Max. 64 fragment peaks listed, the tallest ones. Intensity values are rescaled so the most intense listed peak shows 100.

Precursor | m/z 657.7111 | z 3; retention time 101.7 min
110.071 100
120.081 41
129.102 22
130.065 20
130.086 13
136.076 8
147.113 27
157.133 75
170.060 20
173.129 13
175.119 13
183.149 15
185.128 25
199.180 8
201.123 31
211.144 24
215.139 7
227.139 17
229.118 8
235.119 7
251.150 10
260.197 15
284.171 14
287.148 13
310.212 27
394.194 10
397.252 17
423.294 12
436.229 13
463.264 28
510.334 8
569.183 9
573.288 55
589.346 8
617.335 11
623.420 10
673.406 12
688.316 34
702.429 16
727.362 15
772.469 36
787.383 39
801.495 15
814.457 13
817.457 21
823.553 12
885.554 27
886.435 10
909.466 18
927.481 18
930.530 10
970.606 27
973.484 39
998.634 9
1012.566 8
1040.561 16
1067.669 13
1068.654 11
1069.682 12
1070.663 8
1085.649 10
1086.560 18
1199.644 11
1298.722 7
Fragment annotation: y1 175.119, y3 436.229, y4 573.288, y4^2 287.148, y5 688.316, y6 787.383, y6^2 394.194, y8 973.484, y9 1086.560, y10 1199.644, y11 1298.722, b2 227.139, b4 463.264, b6 673.406, b7 772.469, b8 885.554, b9 998.634, y14-H2O^2 814.457, b10-H2O 1067.669, internal LS-CO 173.129, internal PL-CO 183.149, internal LS 201.123, internal PL 211.144, internal HP 235.119, internal PLV 310.212, internal PLVL 423.294, immonium H 110.071, immonium F 120.081
First choice: [Formyl]-VVVHPLVLLSVVDHFNR (prob. 0.80); anything else (prob. 0.20)

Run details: Organism of origin: Homo sapiens. Sample conditions: strain: VCaP; material: prostate cancer cell line. Protein cleavage by trypsin. MS/MS on Q Exactive Plus, fragmentation by HCD.